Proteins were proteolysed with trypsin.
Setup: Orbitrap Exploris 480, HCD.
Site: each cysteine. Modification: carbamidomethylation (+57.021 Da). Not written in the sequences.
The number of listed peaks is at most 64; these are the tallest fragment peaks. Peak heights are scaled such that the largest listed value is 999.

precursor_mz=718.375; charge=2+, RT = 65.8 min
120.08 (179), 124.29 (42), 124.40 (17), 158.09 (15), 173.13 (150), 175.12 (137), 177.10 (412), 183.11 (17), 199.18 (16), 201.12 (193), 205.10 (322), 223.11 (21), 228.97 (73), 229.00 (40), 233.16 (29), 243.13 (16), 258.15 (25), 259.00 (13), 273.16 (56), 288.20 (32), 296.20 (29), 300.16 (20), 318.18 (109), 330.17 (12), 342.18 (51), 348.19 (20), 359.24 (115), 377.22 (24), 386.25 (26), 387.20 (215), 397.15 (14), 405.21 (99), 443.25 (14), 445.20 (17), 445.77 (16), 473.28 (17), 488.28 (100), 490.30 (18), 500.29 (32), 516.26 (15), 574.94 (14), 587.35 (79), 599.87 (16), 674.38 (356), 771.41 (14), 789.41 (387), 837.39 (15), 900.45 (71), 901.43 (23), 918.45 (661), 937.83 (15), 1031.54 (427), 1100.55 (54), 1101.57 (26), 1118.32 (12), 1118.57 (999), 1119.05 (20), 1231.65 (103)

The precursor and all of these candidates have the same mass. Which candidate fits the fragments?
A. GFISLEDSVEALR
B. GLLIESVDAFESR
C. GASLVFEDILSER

A, namely GFISLEDSVEALR.

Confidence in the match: 99%
Ion assignments: 1118.57 -> y_10; 918.45 -> y_8; 1031.54 -> y_9; 177.10 -> a_2; 789.41 -> y_7; 674.38 -> y_6; 205.10 -> b_2; 387.20 -> b_4-H2O; 201.12 -> int IS; 120.08 -> F immonium; 173.13 -> int IS-CO; 175.12 -> y_1; 359.24 -> y_3; 318.18 -> b_3; 1231.65 -> y_11; 488.28 -> y_4; 405.21 -> b_4; 587.35 -> y_5; 900.45 -> y_8-H2O; 1100.55 -> y_10-H2O; 500.29 -> b_5-H2O; 288.20 -> y_2; 377.22 -> a_4; 901.43 -> y_8-NH3; 348.19 -> int FIS; 183.11 -> int IS-H2O; 243.13 -> int LE; 158.09 -> y_1-NH3; 443.25 -> int ISLE